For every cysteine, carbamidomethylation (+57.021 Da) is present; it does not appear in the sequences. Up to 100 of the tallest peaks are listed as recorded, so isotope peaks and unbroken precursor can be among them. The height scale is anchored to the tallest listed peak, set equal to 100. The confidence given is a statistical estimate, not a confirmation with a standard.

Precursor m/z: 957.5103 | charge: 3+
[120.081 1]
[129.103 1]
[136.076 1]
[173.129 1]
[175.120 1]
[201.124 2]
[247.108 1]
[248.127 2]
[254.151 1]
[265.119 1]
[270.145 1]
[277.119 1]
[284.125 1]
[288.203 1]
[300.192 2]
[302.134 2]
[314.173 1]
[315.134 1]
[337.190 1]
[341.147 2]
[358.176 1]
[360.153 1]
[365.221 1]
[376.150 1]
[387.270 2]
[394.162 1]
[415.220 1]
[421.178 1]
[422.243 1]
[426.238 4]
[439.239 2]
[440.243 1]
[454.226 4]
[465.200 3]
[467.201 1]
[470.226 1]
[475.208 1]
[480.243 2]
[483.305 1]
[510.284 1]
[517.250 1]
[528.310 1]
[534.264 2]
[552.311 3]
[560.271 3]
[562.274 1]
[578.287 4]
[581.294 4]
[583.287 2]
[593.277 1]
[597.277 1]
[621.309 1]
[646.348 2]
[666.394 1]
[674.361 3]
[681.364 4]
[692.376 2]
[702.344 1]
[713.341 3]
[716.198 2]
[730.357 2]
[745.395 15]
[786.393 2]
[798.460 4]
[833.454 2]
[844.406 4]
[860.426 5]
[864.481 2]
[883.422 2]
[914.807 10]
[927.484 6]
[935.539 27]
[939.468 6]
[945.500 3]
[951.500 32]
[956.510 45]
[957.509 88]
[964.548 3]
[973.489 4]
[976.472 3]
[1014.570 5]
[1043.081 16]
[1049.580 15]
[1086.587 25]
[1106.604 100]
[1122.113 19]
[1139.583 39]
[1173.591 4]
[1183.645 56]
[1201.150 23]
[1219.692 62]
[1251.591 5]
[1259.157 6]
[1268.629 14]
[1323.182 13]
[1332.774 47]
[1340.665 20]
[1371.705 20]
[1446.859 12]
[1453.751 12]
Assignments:
- 120.081: immonium F
- 175.120: y1
- 337.190: b3-H2O
- 387.270: y3
- 470.226: b4
- 483.305: y8++
- 798.460: y14++
- 844.406: b17-H2O++
- 914.807: y26+++
- 951.500: parent-H2O+++
- 957.509: parent+++
- 1014.570: y18++
- 1043.081: y19++
- 1086.587: y20++
- 1122.113: y21++
- 1201.150: y23++
- 1323.182: y25++
- 1371.705: y26++
Putative peptide: KPEDGTASGTSLMPSVFLSPLRPDLVR, probability 0.90
Modified residues: none
Formula: C126H208N34O40S
Theoretical neutral mass: 2869.5008 Da
Intensity explained: 31%
Bond coverage: 11 of 26
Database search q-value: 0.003
Observed mass: 2869.509 Da
Termini: one end was not made by the enzyme
Residues whose order the peaks leave open: E3-D4, G5-T6, T10-M13, P14-S19, P20-D24, L25-V26

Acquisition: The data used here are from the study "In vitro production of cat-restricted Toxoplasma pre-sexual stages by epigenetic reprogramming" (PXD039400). Species listed for the study: Homo sapiens and Toxoplasma gondii RH. The sample: strain: RH AP2XII-1 mAID / AP2XI-2 mAID; material: infected human foreskin fibroblast cells; genotype: AP2XII-1 and AP2XI-2 conditional double knockdown (auxin-inducible degron); treatment: indole-3-acetic acid (AP2 depletion); time: 48 h; medium: DMEM with 10% fetal bovine serum. Digestion protease: trypsin. Data acquired on Q Exactive HF.